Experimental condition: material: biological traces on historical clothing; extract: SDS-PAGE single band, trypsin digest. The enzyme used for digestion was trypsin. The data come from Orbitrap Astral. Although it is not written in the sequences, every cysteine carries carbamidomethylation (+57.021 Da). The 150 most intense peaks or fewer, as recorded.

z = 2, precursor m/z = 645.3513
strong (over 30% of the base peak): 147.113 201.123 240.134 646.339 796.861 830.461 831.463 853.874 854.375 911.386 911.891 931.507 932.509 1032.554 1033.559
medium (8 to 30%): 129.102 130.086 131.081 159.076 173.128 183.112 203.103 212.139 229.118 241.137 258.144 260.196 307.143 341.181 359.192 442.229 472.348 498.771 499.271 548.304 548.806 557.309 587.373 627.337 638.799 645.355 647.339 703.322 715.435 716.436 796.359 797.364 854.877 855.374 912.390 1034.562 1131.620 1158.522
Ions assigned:
147.113	y1
260.196	y2
472.348	y4
587.373	y5
715.435	y7
830.461	y8
931.507	y9
1032.554	y10
1131.620	y11
159.076	b2
258.144	b3
359.192	b4
703.322	b8
129.102	y1-H2O
130.086	y1-NH3
557.309	y11-H2O 2+
240.134	b3-H2O
341.181	b4-H2O
442.229	b5-H2O
131.081	a2
173.128	int TV-CO
183.112	int TV-H2O
201.123	int TV
203.103	int TT
229.118	int DI
241.137	b3-H2O 13C
716.436	y7 13C
831.463	y8 13C
932.509	y9 13C
1033.559	y10 13C
1034.562	y10 13C2
Putative IDs:
* GTVTTDGADIVIK (prob. 0.35)
* GTVTTDGADLVLK (prob. 0.30)
* GTVTTDGADIVLK (prob. 0.30)
The sequence fits with Ile and with Leu.
Precursor neutral mass: 1288.688 Da